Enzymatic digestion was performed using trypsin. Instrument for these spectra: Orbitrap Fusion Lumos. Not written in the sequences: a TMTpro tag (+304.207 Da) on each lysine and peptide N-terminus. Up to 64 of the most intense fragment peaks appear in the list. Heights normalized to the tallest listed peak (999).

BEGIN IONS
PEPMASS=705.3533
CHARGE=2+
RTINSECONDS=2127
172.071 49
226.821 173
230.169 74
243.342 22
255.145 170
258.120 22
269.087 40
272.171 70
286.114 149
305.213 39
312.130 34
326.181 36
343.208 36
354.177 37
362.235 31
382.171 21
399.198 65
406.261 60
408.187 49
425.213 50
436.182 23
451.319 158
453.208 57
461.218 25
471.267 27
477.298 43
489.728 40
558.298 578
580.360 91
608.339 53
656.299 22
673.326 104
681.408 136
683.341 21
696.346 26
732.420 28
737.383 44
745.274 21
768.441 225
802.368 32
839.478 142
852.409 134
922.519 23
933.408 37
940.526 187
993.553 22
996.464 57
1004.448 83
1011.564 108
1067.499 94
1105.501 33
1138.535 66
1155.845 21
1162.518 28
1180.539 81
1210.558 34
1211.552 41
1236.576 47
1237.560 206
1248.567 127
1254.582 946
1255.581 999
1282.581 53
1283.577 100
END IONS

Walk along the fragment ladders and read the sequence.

The precursor ion (m/z 705.3533, charge 2+) has a neutral mass of 1408.692 Da.

Stepping through the y ions from the C-terminus, beginning from water plus a proton (19.018):
y2 272.171: +253.153 = perhaps P + R (order unknown)
y3 343.208: +71.037 = A
y? 471.267: +128.059 = perhaps Q, or A + G (order unknown)
y? 558.298: +87.031 = S
y? 673.326: +115.028 = D
y? 802.368: +129.042 = E
y? 933.408: +131.040 = M
y? 1004.448: +71.040 = A
The whole peptide (MH+) lies 405.25 above the last y ion, matching T with the terminal +304.21

Series: b; read from: N-terminus; start: a proton (1.007):
b1 406.261: +405.254 = T with the terminal +304.21
b2 477.298: +71.037 = A
b3 608.339: +131.041 = M
b4 737.383: +129.044 = E
b5 852.409: +115.026 = D
b7 996.464: +144.055 = perhaps G + S (order unknown)
b8 1067.499: +71.035 = A
b9 1138.535: +71.036 = A
Gap from the last b ion to MH+ - H2O: 253.15 = perhaps P + R (order unknown)

Given the precursor mass, the b ion at 996.464 and the y ion at 471.267 break bonds that are 57.02 apart: G

What the steps support is TAMEDSGAA<gap 253.153>; they leave the rest open.

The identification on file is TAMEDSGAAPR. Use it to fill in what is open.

253.153 Da is PR, whose residues add up to 253.154.
Whole peptide: calculated 1408.694 Da, measured 1408.692.

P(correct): 0.99
Fragment assignments:
mz,ion
255.145,y2-NH3
272.171,y2
305.213,tag ion
326.181,y3-NH3
343.208,y3
406.261,b1
471.267,y5
477.298,b2
558.298,y6
608.339,b3
656.299,y7-NH3
673.326,y7
696.346,p-H2O²⁺
737.383,b4
802.368,y8
852.409,b5
933.408,y9
996.464,b7
1004.448,y10
1067.499,b8
1138.535,b9